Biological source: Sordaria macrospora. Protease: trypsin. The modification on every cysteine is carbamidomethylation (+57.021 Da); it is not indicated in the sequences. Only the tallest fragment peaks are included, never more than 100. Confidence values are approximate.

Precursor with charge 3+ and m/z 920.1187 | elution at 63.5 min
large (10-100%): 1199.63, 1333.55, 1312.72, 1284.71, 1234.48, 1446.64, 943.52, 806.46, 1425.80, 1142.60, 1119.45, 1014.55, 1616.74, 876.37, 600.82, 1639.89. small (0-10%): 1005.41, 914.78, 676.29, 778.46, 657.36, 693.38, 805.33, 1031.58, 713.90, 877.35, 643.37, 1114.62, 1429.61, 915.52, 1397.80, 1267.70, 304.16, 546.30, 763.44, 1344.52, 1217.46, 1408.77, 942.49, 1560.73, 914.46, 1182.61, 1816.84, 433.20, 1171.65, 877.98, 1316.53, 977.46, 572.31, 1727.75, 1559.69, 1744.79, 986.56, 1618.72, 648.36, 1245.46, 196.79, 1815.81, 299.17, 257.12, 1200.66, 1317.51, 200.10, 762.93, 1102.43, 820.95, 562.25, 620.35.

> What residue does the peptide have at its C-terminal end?
R, arginine.

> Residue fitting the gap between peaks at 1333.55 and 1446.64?
The separation is 113.09, consistent with leucine or isoleucine (L/I) at residue mass 113.08.

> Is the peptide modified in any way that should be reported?
No.

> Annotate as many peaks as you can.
{"1199.63": "b10", "1333.55": "y11", "1312.72": "b11", "1234.48": "y10", "1446.64": "y12", "943.52": "b7", "806.46": "b6", "1425.80": "b12", "1142.60": "b9", "1119.45": "y9", "1014.55": "b8", "1616.74": "y14", "876.37": "y7", "1639.89": "b14", "1005.41": "y8", "676.29": "y5", "778.46": "a6", "693.38": "b5", "805.33": "y6", "1114.62": "a9", "1429.61": "y12-NH3", "915.52": "a7", "1397.80": "a12", "304.16": "y2", "546.30": "b4", "1217.46": "y10-NH3", "1408.77": "b12-NH3", "1182.61": "b10-NH3", "433.20": "y3", "1316.53": "y11-NH3", "1727.75": "y15-NH3", "1744.79": "y15", "986.56": "a8", "648.36": "b11-NH3++", "1815.81": "y16", "299.17": "internal QGI", "257.12": "internal AQG", "200.10": "internal AQ", "762.93": "b13++", "1102.43": "y9-NH3", "562.25": "y4"}

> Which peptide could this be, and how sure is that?
RLFEFLHAQGIIVDNEAENEEER, firm

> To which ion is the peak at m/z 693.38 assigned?
m/z 693.38 is b5: the first 5 residues (RLFEF), charge 1+.

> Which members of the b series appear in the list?
b4, b5, b6, b7, b8, b9, b10, b11, b12, b13 and b14.